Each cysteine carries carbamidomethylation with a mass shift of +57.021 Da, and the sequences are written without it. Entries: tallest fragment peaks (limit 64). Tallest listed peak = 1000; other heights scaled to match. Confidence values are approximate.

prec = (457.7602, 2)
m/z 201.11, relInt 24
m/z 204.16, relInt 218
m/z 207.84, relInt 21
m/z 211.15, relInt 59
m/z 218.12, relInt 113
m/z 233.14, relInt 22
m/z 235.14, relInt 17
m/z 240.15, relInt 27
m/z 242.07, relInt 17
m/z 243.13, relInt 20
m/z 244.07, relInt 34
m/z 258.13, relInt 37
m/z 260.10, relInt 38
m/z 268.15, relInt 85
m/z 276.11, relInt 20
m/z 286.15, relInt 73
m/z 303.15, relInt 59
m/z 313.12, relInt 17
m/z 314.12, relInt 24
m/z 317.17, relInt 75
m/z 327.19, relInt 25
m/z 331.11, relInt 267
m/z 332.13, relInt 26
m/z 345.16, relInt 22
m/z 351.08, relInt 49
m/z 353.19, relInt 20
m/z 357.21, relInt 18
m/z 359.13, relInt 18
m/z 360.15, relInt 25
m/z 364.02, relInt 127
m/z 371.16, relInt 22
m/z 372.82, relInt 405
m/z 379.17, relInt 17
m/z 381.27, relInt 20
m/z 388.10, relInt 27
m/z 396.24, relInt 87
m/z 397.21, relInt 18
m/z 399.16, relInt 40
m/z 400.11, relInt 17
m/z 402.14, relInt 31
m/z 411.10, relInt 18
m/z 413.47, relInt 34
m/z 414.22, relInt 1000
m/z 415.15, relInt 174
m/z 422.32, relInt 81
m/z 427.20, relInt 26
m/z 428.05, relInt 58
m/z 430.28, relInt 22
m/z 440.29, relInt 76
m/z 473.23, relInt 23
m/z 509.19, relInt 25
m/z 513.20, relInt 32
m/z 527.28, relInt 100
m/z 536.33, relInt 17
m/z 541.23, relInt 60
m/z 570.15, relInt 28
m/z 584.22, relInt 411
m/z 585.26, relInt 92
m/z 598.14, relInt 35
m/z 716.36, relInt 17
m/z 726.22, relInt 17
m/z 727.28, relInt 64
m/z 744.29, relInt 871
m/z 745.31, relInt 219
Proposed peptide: AVCGLPLGK (0.99)
Modified residues: only the fixed ones; Mass error: +0.4 ppm; Matched intensity: 72%; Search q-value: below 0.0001; Protein match: N5-carboxyaminoimidazole ribonucleotide synthase (purK, P12045); Position in protein: 296-304; Protein's organism: Bacillus subtilis; Observed mass: 913.506 Da; Residues whose order the peaks leave open: G8-K9
Marked peaks: y2+ at 204.16, a3+ at 303.15, y3+ at 317.17, b3+ at 331.11, a4+ at 360.15, y7++ at 372.82, b4+ at 388.10, y4-H2O+ at 396.24, y4+ at 414.22, y4+ iso1 at 415.15, y8++ at 422.32, a5+ at 473.23, y5+ at 527.28, y6+ at 584.22, y6+ iso1 at 585.26, y7+ at 744.29, y7+ iso1 at 745.31

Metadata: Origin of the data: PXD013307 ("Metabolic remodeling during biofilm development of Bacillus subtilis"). Source species: Bacillus subtilis subsp. subtilis NCIB 3610 = ATCC 6051 = DSM 10. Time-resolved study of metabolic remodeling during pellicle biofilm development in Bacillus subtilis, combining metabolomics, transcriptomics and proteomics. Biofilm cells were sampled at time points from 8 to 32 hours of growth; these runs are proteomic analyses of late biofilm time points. Sample details: strain: NCIB 3610; material: pellicle biofilm cells; time: 28 h. Digest: trypsin. MS/MS fragmentation: HCD. Fragment m/z values are accurate only to about 0.5.